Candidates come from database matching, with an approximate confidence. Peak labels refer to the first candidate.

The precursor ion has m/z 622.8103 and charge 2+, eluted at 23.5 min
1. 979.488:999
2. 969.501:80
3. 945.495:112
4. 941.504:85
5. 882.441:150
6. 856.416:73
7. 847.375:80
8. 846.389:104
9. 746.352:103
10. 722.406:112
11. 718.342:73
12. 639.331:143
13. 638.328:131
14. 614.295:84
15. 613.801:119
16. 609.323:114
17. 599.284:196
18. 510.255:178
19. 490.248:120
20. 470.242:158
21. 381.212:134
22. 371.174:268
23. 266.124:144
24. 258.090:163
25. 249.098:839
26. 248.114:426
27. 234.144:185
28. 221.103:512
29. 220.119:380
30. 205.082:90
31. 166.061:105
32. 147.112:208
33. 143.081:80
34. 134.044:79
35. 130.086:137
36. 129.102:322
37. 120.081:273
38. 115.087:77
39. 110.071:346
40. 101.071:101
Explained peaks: 147.112 = y1+, 234.144 = y2+, 381.212 = y3+, 510.255 = y4+, 609.323 = y5+, 722.406 = y6+, 882.441 = y7+, 979.488 = y8+, 490.248 = y8++, 266.124 = b2+, 129.102 = y1-H2O+, 130.086 = y1-NH3+, 248.114 = b2-H2O+, 249.098 = b2-NH3+, 846.389 = b7-H2O+, 847.375 = b7-NH3+, 101.071 = a1+, 613.801 = precursor-H2O++, 614.295 = precursor-NH3++, 258.090 = int PC(cam), 371.174 = int PC(cam)L, 470.242 = int PC(cam)LV, 599.284 = int PC(cam)LVE, 746.352 = int PC(cam)LVEF, 110.071 = H immonium, 120.081 = F immonium
Likeliest peptide: QHPC(cam)LVEFSK (99%)
Chemical formula: C55H85N15O16S | Error: +3.3 ppm | Matched intensity: 75% | Backbone bonds with an ion: 8 of 9 | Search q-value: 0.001 | Precursor neutral mass: 1243.606 Da

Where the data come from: Source species: Homo sapiens. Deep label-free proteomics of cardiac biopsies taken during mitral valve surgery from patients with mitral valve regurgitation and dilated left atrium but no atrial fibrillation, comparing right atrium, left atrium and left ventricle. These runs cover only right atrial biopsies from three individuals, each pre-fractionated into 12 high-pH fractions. The protease here was trypsin. Run on Q Exactive, fragmented with HCD.